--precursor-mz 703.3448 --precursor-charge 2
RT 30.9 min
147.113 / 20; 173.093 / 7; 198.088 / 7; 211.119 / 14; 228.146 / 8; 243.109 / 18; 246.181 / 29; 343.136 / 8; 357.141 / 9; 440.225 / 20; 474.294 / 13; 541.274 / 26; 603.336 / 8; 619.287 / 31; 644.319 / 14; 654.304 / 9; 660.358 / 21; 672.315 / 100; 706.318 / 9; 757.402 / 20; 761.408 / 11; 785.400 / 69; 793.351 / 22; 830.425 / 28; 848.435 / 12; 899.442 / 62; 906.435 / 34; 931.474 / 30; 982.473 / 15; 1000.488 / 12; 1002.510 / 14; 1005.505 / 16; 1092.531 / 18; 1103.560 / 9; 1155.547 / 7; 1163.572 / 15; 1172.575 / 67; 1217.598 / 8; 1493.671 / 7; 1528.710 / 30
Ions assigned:
- 147.113: y(1)
- 619.287: y(5)
- 706.318: y(6)
- 793.351: y(7)
- 906.435: y(8)
- 1005.505: y(9)
- 1092.531: y(10)
- 1163.572: y(11)
- 243.109: b(3)
First choice: NGAASVLSSPC(cam)TNK (99%)
Formula: C56H96N18O22S
Calculated mass: 1404.6667 Da
Cleavages seen: 8 of 13
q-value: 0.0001
Neutral mass: 1404.675 Da

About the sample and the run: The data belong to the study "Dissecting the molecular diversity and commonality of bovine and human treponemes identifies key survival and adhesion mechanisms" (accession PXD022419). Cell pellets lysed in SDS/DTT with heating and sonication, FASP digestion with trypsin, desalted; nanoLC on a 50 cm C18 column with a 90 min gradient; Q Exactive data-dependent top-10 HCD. Conditions of this sample: organism: Treponema phagedenis; material: cell pellet. Cleaved with trypsin. Recorded on Q Exactive.